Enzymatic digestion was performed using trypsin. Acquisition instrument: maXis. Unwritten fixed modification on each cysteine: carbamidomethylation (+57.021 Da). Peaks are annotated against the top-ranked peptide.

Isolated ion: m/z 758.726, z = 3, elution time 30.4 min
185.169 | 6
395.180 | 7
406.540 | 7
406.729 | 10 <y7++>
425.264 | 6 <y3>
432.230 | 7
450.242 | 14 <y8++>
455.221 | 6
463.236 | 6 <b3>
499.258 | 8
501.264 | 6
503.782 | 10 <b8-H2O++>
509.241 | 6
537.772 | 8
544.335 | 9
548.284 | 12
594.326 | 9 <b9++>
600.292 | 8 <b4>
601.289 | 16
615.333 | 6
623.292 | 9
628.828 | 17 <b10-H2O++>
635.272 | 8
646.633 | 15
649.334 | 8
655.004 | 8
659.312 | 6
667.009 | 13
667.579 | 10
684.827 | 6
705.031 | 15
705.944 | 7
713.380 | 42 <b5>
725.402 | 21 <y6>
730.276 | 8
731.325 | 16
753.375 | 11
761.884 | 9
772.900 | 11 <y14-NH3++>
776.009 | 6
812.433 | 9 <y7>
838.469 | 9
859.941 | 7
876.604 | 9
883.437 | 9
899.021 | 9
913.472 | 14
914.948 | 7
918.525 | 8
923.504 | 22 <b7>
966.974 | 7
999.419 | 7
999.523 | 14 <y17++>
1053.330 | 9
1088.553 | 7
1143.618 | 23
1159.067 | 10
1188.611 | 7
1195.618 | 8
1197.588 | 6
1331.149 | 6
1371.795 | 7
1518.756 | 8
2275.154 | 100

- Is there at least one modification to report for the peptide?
  None to report.

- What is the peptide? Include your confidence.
  1. YLWHIPLTYSTSSSNVIHR, firm

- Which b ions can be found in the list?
  b3, b4, b5, b7 and b9.

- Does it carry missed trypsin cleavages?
  No missed cleavages.